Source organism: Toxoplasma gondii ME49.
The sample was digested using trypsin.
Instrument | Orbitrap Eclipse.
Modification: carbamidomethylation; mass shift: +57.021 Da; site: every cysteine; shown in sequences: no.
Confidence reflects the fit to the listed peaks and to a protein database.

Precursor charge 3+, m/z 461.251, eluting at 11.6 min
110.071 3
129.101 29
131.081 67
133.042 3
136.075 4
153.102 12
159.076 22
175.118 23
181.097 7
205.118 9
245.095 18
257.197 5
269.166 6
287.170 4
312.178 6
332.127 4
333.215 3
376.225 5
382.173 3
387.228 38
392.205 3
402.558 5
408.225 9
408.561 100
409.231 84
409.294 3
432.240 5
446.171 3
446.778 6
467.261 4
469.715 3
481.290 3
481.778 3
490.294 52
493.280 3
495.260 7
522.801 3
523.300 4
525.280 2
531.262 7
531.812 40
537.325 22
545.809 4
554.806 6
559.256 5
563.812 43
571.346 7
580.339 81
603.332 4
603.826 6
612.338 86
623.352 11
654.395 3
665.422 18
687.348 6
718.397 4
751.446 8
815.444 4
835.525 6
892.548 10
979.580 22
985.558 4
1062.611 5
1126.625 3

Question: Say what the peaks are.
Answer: imm(H) 110.071, a2 131.081, b2 159.076, y1 175.118, y3^2+ 205.118, int. PM(ox) 245.095, int. KK 257.197, y4^2+ 269.166, y2 312.178, int. PM(ox)S 332.127, y5^2+ 333.215, y3-NH3 392.205, y11^3+ 408.561, y3 409.231, y12^3+ 432.240, int. PM(ox)SGG 446.171, y8^2+ 446.778, y9-H2O^2+ 481.290, y9-NH3^2+ 481.778, y9^2+ 490.294, y10-CH4SO^2+ 531.812, y4 537.325, y10-H2O^2+ 554.806, int. PM(ox)SGGI 559.256, y10^2+ 563.812, y11-CH4SO^2+ 580.339, y11-H2O^2+ 603.332, y11-NH3^2+ 603.826, y11^2+ 612.338, y5 665.422, y7 835.525, y8 892.548, y9 979.580, y10-CH4SO 1062.611, y10 1126.625

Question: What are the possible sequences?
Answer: SAPM(ox)SGGIKKPHR
Match probability: 99%
Other contenders: none